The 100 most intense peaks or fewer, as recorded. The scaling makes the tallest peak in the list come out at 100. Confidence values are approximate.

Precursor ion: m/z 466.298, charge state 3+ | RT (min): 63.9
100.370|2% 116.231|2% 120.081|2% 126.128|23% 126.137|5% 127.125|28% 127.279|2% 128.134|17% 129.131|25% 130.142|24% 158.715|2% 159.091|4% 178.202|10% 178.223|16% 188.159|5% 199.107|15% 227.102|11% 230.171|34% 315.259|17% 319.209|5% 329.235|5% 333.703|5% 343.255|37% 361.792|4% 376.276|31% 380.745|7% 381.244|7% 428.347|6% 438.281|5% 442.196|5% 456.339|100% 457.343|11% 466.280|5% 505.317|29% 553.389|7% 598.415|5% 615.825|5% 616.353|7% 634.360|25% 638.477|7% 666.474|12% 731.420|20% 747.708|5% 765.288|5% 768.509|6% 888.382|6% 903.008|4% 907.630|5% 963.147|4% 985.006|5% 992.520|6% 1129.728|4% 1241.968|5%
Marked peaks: 376.28: y1, 505.32: y2, 634.36: y3, 731.42: y4, 343.26: b1, 456.34: b2, 553.39: b3, 666.47: b4, 616.35: y3-18, 315.26: a1, 428.35: a2, 638.48: a4, 199.11: int PE-28, 227.10: int PE, 230.17: intact tag, 126.13: reporter ion, 127.13: reporter ion, 128.13: reporter ion, 129.13: reporter ion, 130.14: reporter ion, 457.34: b2 iso1
Leading candidate: (+229.16)-LLPLPEEK(+229.16) (confidence 99%)
Mods: a TMT 6/10/11-plex tag on the N-terminus and a TMT 6/10/11-plex tag on K8; Elemental formula: C60[13C]8H115N11[15N]2O17; Explained intensity: 75%; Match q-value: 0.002; Organism: Mus musculus; Neutral mass: 1395.872 Da; Specificity: one end was not made by the enzyme

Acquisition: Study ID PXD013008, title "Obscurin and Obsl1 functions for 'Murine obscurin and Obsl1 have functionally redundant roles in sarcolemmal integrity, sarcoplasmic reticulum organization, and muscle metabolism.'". The sample was taken from Mus musculus. Cleavage enzyme: trypsin. MS/MS on LTQ Orbitrap Elite, fragmentation by HCD.